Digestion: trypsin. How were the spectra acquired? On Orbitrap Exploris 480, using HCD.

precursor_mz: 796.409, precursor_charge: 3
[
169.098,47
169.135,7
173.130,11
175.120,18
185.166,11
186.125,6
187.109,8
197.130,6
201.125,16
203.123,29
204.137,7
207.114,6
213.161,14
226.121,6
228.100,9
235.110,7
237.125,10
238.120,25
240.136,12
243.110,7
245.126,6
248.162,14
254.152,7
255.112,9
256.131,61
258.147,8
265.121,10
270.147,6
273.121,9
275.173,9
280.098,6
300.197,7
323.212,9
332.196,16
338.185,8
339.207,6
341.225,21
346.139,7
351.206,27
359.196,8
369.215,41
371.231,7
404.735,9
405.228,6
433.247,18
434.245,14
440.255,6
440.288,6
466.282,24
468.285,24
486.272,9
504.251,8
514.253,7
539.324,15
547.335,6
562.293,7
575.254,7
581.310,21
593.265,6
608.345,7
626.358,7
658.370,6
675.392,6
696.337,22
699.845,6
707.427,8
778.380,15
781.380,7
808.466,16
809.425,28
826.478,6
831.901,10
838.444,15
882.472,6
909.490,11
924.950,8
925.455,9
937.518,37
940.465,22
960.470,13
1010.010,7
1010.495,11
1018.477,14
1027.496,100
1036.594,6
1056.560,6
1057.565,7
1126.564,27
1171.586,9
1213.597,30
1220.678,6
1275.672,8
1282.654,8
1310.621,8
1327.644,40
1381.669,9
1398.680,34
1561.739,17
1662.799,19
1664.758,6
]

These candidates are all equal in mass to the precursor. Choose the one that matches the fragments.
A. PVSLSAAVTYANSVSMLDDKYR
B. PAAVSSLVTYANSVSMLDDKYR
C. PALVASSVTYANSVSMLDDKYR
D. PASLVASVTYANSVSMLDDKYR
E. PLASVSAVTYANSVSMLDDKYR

Option D, PASLVASVTYANSVSMLDDKYR. Matching the b and y ions to the spectrum gives 21 for A, 23 for B, 23 for C, 28 for D and 24 for E.

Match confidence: 99%
Marked peaks: 175.120 (y1); 338.185 (y2); 466.282 (y3); 581.310 (y4); 696.337 (y5); 809.425 (y6); 940.465 (y7); 1027.496 (y8); 514.253 (y8 2+); 1126.564 (y9); 1213.597 (y10); 1327.644 (y11); 1398.680 (y12); 699.845 (y12 2+); 1561.739 (y13); 781.380 (y13 2+); 1662.799 (y14); 831.901 (y14 2+); 924.950 (y16 2+); 960.470 (y17 2+); 1010.010 (y18 2+); 169.098 (b2); 256.131 (b3); 369.215 (b4); 468.285 (b5); 539.324 (b6); 626.358 (b7); 826.478 (b9); 1310.621 (y11-NH3); 238.120 (b3-H2O); 351.206 (b4-H2O); 608.345 (b7-H2O); 808.466 (b9-H2O); 440.288 (a5); 173.130 (internal SL-CO); 185.166 (internal LV-CO); 187.109 (internal SV); 201.125 (internal SL); 207.114 (internal YA-CO); 213.161 (internal LV); 235.110 (internal YA); 237.125 (internal TY-CO); 240.136 (internal VAS-H2O); 255.112 (internal ANS-H2O); 258.147 (internal VAS); 265.121 (internal TY); 273.121 (internal ANS); 300.197 (internal SLV); 359.196 (internal ASVT); 371.231 (internal ASLV); 925.455 (y16 2+ isotope)